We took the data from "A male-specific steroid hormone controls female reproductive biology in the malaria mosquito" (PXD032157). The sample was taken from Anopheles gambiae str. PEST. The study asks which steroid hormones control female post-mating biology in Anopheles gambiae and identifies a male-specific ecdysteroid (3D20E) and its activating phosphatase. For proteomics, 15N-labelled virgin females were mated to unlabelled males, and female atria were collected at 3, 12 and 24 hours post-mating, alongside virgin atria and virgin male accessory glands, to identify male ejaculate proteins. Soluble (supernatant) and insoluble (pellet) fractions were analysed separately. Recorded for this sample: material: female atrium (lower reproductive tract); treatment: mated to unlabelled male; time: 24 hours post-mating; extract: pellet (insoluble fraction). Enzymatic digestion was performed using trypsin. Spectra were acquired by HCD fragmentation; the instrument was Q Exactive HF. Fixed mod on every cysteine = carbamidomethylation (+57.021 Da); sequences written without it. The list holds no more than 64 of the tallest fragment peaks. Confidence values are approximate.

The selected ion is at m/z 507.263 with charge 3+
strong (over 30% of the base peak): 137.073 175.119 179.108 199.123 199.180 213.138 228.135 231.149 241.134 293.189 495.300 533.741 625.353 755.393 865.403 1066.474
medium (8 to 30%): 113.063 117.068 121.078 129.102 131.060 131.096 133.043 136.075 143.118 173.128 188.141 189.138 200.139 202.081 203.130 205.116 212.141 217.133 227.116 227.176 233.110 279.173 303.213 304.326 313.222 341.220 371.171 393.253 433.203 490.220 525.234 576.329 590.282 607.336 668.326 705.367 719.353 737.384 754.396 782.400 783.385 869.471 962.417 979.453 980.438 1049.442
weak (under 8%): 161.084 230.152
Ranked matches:
- GGILISNCECLKR (confidence 99%)
Modified residues: only the fixed ones; Calculated mass: 1518.7647 Da; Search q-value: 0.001; Order not fixed by the main ion series: G1-I3, C10-L11
Fragment annotation: 133.04 = imm. C(cam); 175.12 = y1; 200.14 = a3; 228.14 = b3; 303.21 = y2; 313.22 = a4; 341.22 = b4; 433.20 = y6++; 490.22 = y7++; 525.23 = y8-NH3++; 533.74 = y8++; 576.33 = y4; 590.28 = y9++; 705.37 = y5; 865.40 = y6; 962.42 = y7-NH3; 979.45 = y7; 1049.44 = y8-NH3; 1066.47 = y8